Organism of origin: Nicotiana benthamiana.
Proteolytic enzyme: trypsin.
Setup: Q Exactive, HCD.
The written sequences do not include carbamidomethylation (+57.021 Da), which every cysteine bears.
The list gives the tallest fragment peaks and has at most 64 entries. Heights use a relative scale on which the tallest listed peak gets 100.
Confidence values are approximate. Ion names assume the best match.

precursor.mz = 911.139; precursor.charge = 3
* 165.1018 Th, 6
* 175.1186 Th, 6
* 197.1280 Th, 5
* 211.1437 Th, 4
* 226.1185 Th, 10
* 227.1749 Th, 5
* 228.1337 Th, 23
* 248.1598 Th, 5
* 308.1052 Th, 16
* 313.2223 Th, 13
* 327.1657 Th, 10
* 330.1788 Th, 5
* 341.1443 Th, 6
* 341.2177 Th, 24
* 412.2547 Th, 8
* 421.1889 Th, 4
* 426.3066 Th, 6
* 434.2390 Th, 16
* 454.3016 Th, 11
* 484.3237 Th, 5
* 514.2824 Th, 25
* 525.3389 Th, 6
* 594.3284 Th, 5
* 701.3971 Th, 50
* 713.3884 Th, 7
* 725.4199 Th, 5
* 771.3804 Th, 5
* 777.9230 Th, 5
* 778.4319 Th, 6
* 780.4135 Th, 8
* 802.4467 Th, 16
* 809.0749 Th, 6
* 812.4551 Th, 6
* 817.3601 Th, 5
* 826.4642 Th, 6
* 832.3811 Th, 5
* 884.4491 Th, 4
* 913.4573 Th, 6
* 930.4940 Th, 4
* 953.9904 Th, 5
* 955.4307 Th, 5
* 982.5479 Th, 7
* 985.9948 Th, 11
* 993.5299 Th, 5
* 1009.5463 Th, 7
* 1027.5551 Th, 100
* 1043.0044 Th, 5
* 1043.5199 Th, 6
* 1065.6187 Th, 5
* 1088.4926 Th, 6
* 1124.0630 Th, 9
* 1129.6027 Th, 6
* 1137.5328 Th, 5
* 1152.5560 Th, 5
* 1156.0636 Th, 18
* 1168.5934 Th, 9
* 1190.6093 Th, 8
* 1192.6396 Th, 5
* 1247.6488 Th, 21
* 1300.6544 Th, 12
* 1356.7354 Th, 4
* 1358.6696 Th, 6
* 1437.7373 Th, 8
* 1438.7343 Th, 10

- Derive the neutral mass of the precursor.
  Result 2730.395 Da; calc: (m/z − 1.00728) × 3.

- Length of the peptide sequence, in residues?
  Its length is 27 residues.

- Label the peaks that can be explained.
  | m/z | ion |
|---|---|
| 248.1598 | y2 |
| 434.2390 | y3 |
| 701.3971 | y6 |
| 802.4467 | y7 |
| 930.4940 | y8 |
| 1027.5551 | y9 |
| 514.2824 | y9^2 |
| 1190.6093 | y10 |
| 1247.6488 | y11 |
| 228.1337 | b3 |
| 341.2177 | b4 |
| 454.3016 | b5 |
| 525.3389 | b6 |
| 725.4199 | b8 |
| 826.4642 | b9 |
| 982.5479 | b11 |
| 1009.5463 | y9-18 |
| 1358.6696 | y12-17 |
| 1300.6544 | y25-17^2 |
| 313.2223 | a4 |
| 426.3066 | a5 |
| 226.1185 | internal-PQ |
| 227.1749 | internal-LL |
| 327.1657 | internal-PQT |

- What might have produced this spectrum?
  GGLLIAEATGVSDTAQGYPQTPGIWTK
Reliability: firm

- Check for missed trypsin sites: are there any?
  The peptide contains none.

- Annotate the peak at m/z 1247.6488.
  That's y11 at m/z 1247.6488, in other words the last 11 residues (GYPQTPGIWTK), charge 1+.

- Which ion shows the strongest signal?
  That's y9 at m/z 1027.5551, in other words the last 9 residues (PQTPGIWTK), charge 1+.